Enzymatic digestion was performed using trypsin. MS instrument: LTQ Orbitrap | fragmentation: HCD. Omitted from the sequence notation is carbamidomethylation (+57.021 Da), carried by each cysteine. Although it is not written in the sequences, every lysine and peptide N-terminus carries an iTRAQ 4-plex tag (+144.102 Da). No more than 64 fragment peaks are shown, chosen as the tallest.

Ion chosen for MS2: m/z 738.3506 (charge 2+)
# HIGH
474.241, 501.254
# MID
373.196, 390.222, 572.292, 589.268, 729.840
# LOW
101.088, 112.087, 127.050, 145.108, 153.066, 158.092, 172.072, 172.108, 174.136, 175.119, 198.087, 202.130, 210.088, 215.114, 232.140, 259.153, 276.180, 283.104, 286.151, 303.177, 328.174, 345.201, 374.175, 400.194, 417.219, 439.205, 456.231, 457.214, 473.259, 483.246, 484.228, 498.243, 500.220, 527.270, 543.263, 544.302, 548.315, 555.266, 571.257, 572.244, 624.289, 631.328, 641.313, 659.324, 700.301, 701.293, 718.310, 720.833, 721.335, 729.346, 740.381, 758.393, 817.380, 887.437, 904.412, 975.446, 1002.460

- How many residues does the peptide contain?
  The peptide has 12 residues.

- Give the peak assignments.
  175.119 y1 +R; 589.268 y5; 718.310 y6 +E; 904.412 y7 +W; 975.446 y8 +A; 202.130 b1 +G; 501.254 b4 +PAM; 572.292 b5 +A; 887.437 b7 +WE; 158.092 y1-NH3; 571.257 y5-H2O; 572.244 y5-NH3; 700.301 y6-H2O; 701.293 y6-NH3; 483.246 b4-H2O; 740.381 b6-H2O; 174.136 a1; 544.302 a5; 729.346 prec-H2O++; 729.840 prec-NH3++; 112.087 imm. R-NH3; 145.108 whole tag

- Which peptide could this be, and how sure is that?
  * GPAMAWEGEPMR - 99%

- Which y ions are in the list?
  y1, y5, y6, y7 and y8.

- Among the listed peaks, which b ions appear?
  b1, b4, b5 and b7.

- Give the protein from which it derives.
  Epithelial discoidin domain-containing receptor 1 (DDR1, Q08345), residues 308 to 319.

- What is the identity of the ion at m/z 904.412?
  The ion observed at m/z 904.412 is y7. It represents the last 7 residues (WEGEPMR), charge 1+.